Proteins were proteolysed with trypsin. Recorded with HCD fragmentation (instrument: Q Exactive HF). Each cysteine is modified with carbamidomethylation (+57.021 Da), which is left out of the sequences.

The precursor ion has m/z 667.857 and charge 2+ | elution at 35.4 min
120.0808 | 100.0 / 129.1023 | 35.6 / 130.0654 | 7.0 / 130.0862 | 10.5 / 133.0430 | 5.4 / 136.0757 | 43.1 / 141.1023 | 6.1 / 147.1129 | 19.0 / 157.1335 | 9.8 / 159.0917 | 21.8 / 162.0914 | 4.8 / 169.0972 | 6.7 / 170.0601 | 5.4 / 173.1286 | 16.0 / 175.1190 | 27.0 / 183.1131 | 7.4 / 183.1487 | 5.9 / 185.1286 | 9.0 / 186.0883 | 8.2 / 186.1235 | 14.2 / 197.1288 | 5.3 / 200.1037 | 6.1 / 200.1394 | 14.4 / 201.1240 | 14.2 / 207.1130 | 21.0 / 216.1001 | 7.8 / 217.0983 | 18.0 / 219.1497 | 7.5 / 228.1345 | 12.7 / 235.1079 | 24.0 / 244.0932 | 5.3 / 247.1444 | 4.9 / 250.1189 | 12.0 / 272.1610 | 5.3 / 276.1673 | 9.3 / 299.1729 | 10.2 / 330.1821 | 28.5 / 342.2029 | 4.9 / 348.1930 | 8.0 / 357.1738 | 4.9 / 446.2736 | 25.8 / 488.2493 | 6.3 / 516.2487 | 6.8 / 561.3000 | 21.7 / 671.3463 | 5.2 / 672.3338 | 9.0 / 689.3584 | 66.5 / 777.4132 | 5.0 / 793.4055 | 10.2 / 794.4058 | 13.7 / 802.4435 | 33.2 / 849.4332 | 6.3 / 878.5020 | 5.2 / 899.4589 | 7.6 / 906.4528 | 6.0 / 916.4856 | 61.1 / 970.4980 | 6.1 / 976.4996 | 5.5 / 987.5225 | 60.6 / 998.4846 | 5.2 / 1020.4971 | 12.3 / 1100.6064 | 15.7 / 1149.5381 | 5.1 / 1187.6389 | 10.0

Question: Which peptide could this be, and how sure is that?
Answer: {"FSLANIQDAVTR": "99%"}

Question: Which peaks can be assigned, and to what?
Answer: 120.0808 = F immonium; 157.1335 = int LA-CO; 173.1286 = int SL-CO; 175.1190 = y1; 183.1131 = int SL-H2O; 185.1286 = int LA; 186.0883 = int AN; 200.1394 = int NI-CO; 201.1240 = int SL; 207.1130 = a2; 216.1001 = int QD-CO; 217.0983 = b2-H2O; 228.1345 = int NI; 235.1079 = b2; 244.0932 = int QD; 272.1610 = int SLA; 276.1673 = y2; 299.1729 = int LAN; 330.1821 = b3-H2O; 348.1930 = b3; 446.2736 = y4; 516.2487 = b5-NH3; 561.3000 = y5; 671.3463 = y6-H2O; 672.3338 = y6-NH3; 689.3584 = y6; 802.4435 = y7; 899.4589 = y8-NH3; 916.4856 = y8; 970.4980 = y9-NH3; 987.5225 = y9; 1100.6064 = y10; 1187.6389 = y11

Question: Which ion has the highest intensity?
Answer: At m/z 120.0808: F immonium, corresponding to the immonium ion of phenylalanine.

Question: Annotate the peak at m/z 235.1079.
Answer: The m/z 235.1079 peak is b2, meaning the first 2 residues (FS), charge 1+.